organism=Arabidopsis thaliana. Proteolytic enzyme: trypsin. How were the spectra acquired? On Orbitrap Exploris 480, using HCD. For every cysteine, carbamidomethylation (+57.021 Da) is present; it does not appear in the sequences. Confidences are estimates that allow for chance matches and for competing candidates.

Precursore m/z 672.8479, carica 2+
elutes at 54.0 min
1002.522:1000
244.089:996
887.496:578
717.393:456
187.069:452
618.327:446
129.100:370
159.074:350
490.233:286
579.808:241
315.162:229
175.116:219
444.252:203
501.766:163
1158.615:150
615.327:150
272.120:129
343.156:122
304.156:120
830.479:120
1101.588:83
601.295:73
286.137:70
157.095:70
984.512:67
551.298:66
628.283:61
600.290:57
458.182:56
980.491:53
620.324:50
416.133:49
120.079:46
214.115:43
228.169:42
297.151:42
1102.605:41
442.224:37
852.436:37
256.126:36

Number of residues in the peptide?
12 residues long.

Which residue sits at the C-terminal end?
R = arginine.

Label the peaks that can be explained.
175.12 [y1] | 304.16 [y2] | 490.23 [y3] | 618.33 [y4] | 717.39 [y5] | 830.48 [y6] | 887.50 [y7] | 444.25 [y7^2] | 1002.52 [y8] | 501.77 [y8^2] | 1101.59 [y9] | 551.30 [y9^2] | 1158.62 [y10] | 579.81 [y10^2] | 615.33 [y11^2] | 187.07 [b2] | 244.09 [b3] | 343.16 [b4] | 458.18 [b5] | 628.28 [b7] | 601.30 [y4-NH3] | 984.51 [y8-H2O] | 159.07 [a2] | 315.16 [a4] | 600.29 [a7] | 129.10 [internal GV-CO] | 157.10 [internal GV] | 228.17 [internal VK] | 272.12 [internal GVD] | 286.14 [internal DGL]

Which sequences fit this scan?
DAGVDGLVKWER
How sure: confident, 99%
Could also be: n/a

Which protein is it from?
Two-component response regulator-like APRR5 (APRR5, Q6LA42), residues 32 to 43 (not unique: other genes encoding it, 3).

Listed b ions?
b2, b3, b4, b5 and b7.

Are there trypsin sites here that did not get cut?
1, namely after K9.

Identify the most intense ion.
m/z 1002.522 is assigned as y8, that is, the last 8 residues (DGLVKWER), charge 1+.